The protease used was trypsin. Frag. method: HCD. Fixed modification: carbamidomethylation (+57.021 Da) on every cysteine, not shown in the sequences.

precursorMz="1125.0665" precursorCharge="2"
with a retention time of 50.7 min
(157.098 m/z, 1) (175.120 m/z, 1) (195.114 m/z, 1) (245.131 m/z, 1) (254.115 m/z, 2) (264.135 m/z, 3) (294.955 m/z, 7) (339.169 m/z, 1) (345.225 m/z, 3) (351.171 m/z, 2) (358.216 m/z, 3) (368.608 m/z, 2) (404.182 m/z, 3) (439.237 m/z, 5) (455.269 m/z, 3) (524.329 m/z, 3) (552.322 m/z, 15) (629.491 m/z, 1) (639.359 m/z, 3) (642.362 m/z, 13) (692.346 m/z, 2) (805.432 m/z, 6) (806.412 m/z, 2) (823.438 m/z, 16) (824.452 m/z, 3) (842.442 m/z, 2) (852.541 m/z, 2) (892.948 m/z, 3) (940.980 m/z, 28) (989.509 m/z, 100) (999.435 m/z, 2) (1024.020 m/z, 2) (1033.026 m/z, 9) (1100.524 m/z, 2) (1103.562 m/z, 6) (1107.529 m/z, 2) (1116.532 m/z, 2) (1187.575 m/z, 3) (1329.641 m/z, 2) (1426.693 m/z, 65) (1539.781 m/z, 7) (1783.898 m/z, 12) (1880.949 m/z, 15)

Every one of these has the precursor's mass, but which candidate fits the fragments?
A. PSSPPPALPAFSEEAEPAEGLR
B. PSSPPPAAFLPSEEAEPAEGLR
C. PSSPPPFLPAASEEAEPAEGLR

C; PSSPPPFLPAASEEAEPAEGLR.

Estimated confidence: 0.99
Peak assignments:
989.509,y19++
1426.693,y14
940.980,y18++
823.438,b8
1880.949,y18
552.322,PPPFL internal
642.362,y6
1783.898,y17
1033.026,y20++
1539.781,y15
805.432,b8-H2O
439.237,PPPF internal
345.225,y3
1187.575,y11
455.269,PPFL internal
358.216,PFL internal
842.442,y8
1024.020,y20-H2O++
1329.641,y13
351.171,b4-H2O
1100.524,y10
692.346,b7-H2O
254.115,b3-H2O
195.114,PP internal
245.131,PF internal
157.098,a2
175.120,y1